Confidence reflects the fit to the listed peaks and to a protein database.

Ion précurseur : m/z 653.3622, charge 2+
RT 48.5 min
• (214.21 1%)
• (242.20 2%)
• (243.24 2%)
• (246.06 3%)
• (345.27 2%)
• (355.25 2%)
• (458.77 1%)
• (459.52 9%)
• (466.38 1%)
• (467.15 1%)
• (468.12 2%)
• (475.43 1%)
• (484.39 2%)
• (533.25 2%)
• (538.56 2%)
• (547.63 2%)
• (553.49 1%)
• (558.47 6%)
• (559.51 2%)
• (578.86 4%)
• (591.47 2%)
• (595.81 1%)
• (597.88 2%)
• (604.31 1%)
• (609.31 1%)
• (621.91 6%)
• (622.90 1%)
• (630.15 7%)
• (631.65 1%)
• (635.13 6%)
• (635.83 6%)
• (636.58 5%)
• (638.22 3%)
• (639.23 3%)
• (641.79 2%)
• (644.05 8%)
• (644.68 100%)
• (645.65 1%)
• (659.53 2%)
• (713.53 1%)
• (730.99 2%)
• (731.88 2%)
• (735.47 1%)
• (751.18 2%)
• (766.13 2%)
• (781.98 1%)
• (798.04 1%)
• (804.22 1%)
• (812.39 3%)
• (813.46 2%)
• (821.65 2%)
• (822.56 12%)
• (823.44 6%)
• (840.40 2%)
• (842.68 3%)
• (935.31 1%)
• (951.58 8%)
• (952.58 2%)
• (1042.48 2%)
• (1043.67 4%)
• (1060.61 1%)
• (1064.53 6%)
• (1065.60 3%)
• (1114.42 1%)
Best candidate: QIIEYTVNVAR (secure, 99%)
Mods: none | Theoretical neutral mass: 1304.7089 Da | Precursor error: +0.8 ppm | Bonds covered: 7 of 10 | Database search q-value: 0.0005 | From protein: Phosphate butyryltransferase (SAMN02745229_02560, A0A1M5ZRP5) | Position in protein: 155-165 | Species: Butyrivibrio fibrisolvens | Measured neutral mass: 1304.710 Da | Order not shown by the fragments: Q1-I2, Y5-T6, A10-R11
Labelled peaks: 644.68 parent-H2O(2+), 822.56 y7, 459.52 y4, 951.58 y8, 558.47 y5, 1064.53 y9, 823.44 y7 iso1, 1043.67 b9-NH3, 246.06 y2, 1065.60 y9 iso1, 345.27 y3, 355.25 b3, 952.58 y8 iso1, 559.51 y5 iso1

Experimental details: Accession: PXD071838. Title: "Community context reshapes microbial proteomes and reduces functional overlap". The proteins had been digested by trypsin. MS2 fragmentation method: CID. Expect fragment mass errors of up to 0.5 m/z.